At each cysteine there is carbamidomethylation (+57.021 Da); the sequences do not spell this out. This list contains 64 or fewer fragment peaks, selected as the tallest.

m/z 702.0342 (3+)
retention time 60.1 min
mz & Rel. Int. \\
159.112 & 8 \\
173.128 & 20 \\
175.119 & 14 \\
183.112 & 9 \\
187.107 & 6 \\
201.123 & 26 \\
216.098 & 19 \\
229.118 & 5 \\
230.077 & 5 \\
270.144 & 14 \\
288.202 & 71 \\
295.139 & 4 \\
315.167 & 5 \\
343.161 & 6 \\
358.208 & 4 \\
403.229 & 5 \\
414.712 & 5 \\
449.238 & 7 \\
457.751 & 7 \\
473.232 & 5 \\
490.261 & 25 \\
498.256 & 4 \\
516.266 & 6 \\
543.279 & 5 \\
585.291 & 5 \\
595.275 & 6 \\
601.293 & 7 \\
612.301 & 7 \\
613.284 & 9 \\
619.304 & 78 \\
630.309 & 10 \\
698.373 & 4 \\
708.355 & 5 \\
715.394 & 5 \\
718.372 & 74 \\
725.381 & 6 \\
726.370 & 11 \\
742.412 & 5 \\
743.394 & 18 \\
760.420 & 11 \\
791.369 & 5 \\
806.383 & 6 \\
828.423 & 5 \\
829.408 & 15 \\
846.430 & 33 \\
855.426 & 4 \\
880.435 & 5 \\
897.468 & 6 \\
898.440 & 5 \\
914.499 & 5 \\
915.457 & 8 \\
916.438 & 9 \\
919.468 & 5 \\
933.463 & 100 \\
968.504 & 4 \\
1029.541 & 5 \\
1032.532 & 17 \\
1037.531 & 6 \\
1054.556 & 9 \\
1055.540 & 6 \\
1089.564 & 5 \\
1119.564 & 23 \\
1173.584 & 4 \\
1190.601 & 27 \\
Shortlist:
1) LSSLDNLK[+43.0058]ASVSQVESDLR 0.90
PTMs: carbamylation on K8 | Elemental formula: C87H150N26O34 | Monoisotopic mass: 2103.0808 Da | Error: -0.0 ppm | Share of listed intensity explained: 88% | Cleavages seen: 15 of 18 | Order not shown by the fragments: L1-S2, S3-D5
Peaks accounted for:
159.112  int(SV-28)
173.128  a2
175.119  y1
183.112  b2-18
187.107  int(SV)
201.123  b2
216.098  int(SQ)
229.118  int(LD)
230.077  int(DN)
270.144  b3-18
288.202  y2
315.167  int(VSQ)
343.161  int(LDN)
403.229  y3
414.712  y7-18^2
449.238  b8-17^2
457.751  b8^2
473.232  y4-17
490.261  y4
498.256  b5-18
516.266  b5
601.293  y5-18
612.301  b6-18
613.284  b6-17
619.304  y5
630.309  b6
715.394  a7
718.372  y6
725.381  b7-18
726.370  b7-17
743.394  b7
828.423  y7-18
829.408  y7-17
846.430  y7
897.468  b8-17
914.499  b8
915.457  y8-18
916.438  y8-17
933.463  y8
968.504  b9-17
1032.532  y9
1054.556  b10-18
1055.540  b10-17
1119.564  y10
1190.601  y11

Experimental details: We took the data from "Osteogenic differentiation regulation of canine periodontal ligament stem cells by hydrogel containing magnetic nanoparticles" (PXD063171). Sample source (organism): Canis lupus lupus. Conditions of this sample: material: periodontal ligament stem cells. Digestion enzyme: trypsin. The experiment used Q Exactive as its mass spectrometer.